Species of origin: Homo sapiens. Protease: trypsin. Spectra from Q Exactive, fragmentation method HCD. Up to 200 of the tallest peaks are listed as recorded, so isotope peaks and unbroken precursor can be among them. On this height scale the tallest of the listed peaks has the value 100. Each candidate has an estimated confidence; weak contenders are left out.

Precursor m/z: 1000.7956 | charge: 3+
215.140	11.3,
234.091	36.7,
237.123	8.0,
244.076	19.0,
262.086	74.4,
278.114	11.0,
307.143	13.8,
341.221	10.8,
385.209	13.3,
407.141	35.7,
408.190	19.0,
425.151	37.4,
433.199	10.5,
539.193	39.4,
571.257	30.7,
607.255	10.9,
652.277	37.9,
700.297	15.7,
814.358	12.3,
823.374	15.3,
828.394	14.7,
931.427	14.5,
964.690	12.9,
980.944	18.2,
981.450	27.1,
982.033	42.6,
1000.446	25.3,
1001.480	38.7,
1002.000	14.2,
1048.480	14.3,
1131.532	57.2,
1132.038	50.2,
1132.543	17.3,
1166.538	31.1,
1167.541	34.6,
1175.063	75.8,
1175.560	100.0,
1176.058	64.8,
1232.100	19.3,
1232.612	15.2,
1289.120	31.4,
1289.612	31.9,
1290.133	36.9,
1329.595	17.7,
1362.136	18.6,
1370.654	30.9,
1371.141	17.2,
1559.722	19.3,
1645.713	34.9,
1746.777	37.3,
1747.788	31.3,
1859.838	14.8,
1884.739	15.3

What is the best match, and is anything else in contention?
C(+57.02)TYNLSSTLTLTSTQYNSHKEYTC(+57.02)K, very high

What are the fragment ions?
- internal-TL, 215.140
- a2, 234.091
- b2-H2O, 244.076
- b2, 262.086
- internal-YN, 278.114
- y2, 307.143
- b3-H2O, 407.141
- y3, 408.190
- b3, 425.151
- b4, 539.193
- y4, 571.257
- b5, 652.277
- y5, 700.297
- y13-H2O++, 814.358
- y13++, 823.374
- y6, 828.394
- y16++, 980.944
- y16++ 13C, 981.450
- y19++, 1131.532
- y19++ 13C, 1132.038
- y19++ 13C2, 1132.543
- y9, 1166.538
- y9 13C, 1167.541
- y20++, 1175.063
- y20++ 13C, 1175.560
- y20++ 13C2, 1176.058
- y10, 1329.595
- y13, 1645.713
- y14, 1746.777
- y14 13C, 1747.788
- y15, 1859.838